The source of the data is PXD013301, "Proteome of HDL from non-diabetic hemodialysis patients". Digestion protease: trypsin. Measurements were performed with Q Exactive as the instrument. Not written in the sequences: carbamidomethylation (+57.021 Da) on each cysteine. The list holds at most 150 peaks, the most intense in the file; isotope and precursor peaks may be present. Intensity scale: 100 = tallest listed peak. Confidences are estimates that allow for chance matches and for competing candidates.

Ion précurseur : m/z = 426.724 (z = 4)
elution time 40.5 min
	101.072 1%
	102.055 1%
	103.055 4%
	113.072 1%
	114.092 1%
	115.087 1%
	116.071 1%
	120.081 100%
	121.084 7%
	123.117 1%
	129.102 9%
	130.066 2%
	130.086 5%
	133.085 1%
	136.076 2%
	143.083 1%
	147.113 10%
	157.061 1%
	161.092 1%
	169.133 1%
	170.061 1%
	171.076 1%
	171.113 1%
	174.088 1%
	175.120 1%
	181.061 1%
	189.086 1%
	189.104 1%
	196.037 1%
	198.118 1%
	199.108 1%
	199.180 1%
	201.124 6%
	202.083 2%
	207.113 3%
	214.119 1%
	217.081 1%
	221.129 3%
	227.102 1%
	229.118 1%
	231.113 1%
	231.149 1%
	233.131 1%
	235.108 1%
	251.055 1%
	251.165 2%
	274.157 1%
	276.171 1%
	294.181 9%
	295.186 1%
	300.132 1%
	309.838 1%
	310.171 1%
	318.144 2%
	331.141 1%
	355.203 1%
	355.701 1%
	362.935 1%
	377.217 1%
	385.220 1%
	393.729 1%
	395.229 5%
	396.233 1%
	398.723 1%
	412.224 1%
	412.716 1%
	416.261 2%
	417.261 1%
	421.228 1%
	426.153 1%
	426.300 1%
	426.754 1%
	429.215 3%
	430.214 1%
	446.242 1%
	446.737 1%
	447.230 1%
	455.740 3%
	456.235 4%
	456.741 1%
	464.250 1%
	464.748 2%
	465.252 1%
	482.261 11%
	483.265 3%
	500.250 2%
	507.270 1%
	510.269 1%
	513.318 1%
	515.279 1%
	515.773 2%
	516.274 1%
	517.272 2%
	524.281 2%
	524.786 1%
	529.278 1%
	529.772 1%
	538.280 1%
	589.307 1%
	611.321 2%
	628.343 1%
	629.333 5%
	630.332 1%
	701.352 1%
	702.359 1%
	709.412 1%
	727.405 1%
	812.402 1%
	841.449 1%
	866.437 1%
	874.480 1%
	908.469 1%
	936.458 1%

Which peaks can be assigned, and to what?
147.113,y1 +K
294.181,y2 +F
395.229,y3 +T
198.118,y3(2+)
482.261,y4 +S
629.333,y5 +F
229.118,b2 +DL
385.220,b3 +R
500.250,b4 +D
628.343,b5 +K
727.405,b6 +V
841.449,b7 +N
421.228,b7(2+)
464.748,b8(2+) +S
538.280,b9(2+) +F
129.102,y1-H2O
130.086,y1-NH3
276.171,y2-H2O
377.217,y3-H2O
464.250,y4-H2O
611.321,b5-NH3
355.203,b6-H2O(2+)
412.224,b7-H2O(2+)
412.716,b7-NH3(2+)
455.740,b8-H2O(2+)
456.235,b8-NH3(2+)
529.278,b9-H2O(2+)
529.772,b9-NH3(2+)
201.124,a2
161.092,ST-CO internal
171.076,ST-H2O internal
174.088,NS-CO internal
189.086,ST internal
202.083,NS internal
207.113,SF-CO internal
214.119,VN internal
235.108,SF internal
513.318,LRDK internal
120.081,imm. F
121.084,imm. F+i
295.186,y2+i
355.701,b6-H2O(2+)+i
396.233,y3+i
456.741,b8-NH3(2+)+i
465.252,b8(2+)+i
483.265,y4+i
630.332,y5+i

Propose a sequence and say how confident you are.
DLRDKVNSFFSTFK 0.99